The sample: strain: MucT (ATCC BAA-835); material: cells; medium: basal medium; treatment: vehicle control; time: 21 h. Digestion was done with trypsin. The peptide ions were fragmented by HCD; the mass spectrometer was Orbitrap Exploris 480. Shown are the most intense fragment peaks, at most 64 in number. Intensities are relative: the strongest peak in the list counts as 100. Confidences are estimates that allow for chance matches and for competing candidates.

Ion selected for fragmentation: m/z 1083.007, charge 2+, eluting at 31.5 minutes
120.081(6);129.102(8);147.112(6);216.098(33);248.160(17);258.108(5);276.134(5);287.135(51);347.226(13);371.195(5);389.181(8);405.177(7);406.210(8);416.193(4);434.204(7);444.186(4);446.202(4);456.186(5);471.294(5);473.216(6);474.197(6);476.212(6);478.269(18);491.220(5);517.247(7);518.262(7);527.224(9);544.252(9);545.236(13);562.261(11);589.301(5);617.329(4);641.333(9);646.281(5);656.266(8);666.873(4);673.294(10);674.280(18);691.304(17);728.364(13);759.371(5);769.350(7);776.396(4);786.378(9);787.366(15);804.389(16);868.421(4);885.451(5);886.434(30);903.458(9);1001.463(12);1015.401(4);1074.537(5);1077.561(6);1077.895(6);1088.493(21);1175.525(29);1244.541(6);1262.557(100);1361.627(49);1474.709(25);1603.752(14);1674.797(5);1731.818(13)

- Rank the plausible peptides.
    TNAFGAELVSSSDGTSYMVTK - 99%

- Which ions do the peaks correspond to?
  1262.56 = y12; 287.14 = b3; 1361.63 = y13; 216.10 = b2; 886.43 = y8; 1175.53 = y11; 1474.71 = y14; 1088.49 = y10; 478.27 = y4; 674.28 = b7-NH3; 248.16 = y2; 691.30 = b7; 804.39 = b8; 787.37 = b8-NH3; 1603.75 = y15; 1731.82 = y17; 545.24 = b6-NH3; 728.36 = y6; 347.23 = y3; 1001.46 = y9; 562.26 = b6; 673.29 = b7-H2O; 641.33 = y5; 903.46 = b9; 544.25 = b6-H2O; 786.38 = b8-H2O; 406.21 = a4; 129.10 = y1-H2O; 405.18 = internal-FGAE; 434.20 = b4; 1244.54 = y12-H2O; 473.22 = b5-H2O; 474.20 = b5-NH3; 147.11 = y1; 120.08 = imm. F; 491.22 = b5; 371.20 = internal-GAEL; 276.13 = internal-AFG; 1674.80 = y16; 258.11 = internal-GAE; 885.45 = b9-H2O; 416.19 = b4-H2O; 868.42 = y8-H2O; 776.40 = a8

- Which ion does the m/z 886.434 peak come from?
  The annotation at m/z 886.434 is y8, which stands for the last 8 residues (GTSYMVTK), charge 1+.

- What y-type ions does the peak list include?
  y1, y2, y3, y4, y5, y6, y8, y9, y10, y11, y12, y13, y14, y15, y16 and y17.

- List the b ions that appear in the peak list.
  b2, b3, b4, b5, b6, b7, b8 and b9.

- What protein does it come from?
  Type II and III secretion system protein (Amuc_1638, B2UM14), residues 346 to 366.